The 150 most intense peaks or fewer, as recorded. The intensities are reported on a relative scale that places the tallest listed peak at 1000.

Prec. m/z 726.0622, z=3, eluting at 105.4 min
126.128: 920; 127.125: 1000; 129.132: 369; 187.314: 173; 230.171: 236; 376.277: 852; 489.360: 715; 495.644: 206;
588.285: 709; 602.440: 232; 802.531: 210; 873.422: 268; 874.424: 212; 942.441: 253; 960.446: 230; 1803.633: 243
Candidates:
1. (tmt)-NEDLGDSLDSVEALLK(tmt), 90%
Elemental formula: C88[13C]8H160N20[15N]2O34; Calculated monoisotopic mass: 2175.1676 Da; Precursor error: -1.3 ppm; Backbone bonds with an ion: 7 of 15; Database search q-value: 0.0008; Protein: Spectrin alpha chain, non-erythrocytic 1 (sptan1, A0A8M9PQF2); Species: Danio rerio; Observed mass: 2175.165 Da; Stretches of unproven order: N1-D3, L4-D6, L8-V11, E12-A13
Peak identities:
mz,ion
127.125,tag reporter
126.128,tag reporter
376.277,y1
489.360,y2
588.285,b3
129.132,tag reporter
873.422,b6
942.441,b7-H2O
230.171,whole tag
602.440,y3
960.446,b7
874.424,b6 M+1
802.531,y5

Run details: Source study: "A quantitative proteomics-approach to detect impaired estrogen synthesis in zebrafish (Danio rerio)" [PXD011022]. The sample derives from Danio rerio. Conditions of this sample: material: testis; time: 21 days exposure. Protein digestion was performed with trypsin. The instrument in this experiment was Q Exactive.